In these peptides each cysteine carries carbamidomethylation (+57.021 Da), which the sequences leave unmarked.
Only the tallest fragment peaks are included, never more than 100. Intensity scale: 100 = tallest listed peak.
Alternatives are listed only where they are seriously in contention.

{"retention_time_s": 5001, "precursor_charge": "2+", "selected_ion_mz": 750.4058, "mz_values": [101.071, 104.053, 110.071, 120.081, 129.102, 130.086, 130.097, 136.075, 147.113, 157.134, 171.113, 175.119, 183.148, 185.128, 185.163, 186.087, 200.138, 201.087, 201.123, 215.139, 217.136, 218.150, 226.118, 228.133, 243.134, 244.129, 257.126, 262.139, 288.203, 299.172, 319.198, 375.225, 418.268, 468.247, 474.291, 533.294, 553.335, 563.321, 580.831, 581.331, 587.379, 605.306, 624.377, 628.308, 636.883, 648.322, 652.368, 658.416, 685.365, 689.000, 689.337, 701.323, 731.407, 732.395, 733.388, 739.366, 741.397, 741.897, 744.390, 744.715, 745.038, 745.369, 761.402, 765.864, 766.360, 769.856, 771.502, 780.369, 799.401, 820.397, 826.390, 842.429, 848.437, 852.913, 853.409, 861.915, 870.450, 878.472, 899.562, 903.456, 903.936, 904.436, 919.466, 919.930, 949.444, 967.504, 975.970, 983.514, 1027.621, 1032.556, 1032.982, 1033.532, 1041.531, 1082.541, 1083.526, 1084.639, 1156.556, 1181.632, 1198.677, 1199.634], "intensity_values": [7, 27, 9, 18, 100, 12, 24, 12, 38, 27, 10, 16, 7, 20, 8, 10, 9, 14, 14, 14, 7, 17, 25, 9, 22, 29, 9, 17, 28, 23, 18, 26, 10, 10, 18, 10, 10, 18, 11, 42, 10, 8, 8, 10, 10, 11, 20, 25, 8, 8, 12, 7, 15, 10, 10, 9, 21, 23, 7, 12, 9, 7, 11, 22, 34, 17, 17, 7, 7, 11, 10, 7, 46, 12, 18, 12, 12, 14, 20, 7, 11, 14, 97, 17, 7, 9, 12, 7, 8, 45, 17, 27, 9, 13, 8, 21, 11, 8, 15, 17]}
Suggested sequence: [Gln->pyro-Glu]-QIDKLASLDDVTAK 90%
Formula: C65H110N16O24; Precursor error: +6.1 ppm; Backbone bonds with an ion: 11 of 13; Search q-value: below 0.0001
Peak assignments:
| m/z | ion |
|---|---|
| 101.071 | Imm-Q |
| 129.102 | y1-18 |
| 130.086 | y1-17 |
| 147.113 | y1 |
| 200.138 | y2-18 |
| 201.123 | y2-17 |
| 218.150 | y2 |
| 319.198 | y3 |
| 418.268 | y4 |
| 468.247 | b4 |
| 533.294 | y5 |
| 553.335 | a5 |
| 563.321 | b5-18 |
| 580.831 | y11^2 |
| 581.331 | b5 |
| 624.377 | a6 |
| 648.322 | y6 |
| 652.368 | b6 |
| 741.397 | parent-18^2 |
| 741.897 | parent-17^2 |
| 761.402 | y7 |
| 848.437 | y8 |
| 919.466 | y9 |
| 967.504 | b9 |
| 1032.556 | y10 |
| 1082.541 | b10 |
Probable co-eluting peptide: LGMNGQQIALVLDK, 2+, precursor 750.42. Ions: b2 171.113, y2 262.139, y3 375.225, y4 474.291, y5 587.379, y6 658.416, y7 771.502, y8 899.562, y9 1027.621, y10 1084.639, y11 1198.677

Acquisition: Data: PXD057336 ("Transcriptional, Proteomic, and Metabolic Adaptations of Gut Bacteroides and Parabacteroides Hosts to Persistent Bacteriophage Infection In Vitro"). Proteolytic enzyme: trypsin. Tandem mass spectra were obtained on Orbitrap Exploris 480 by means of HCD fragmentation.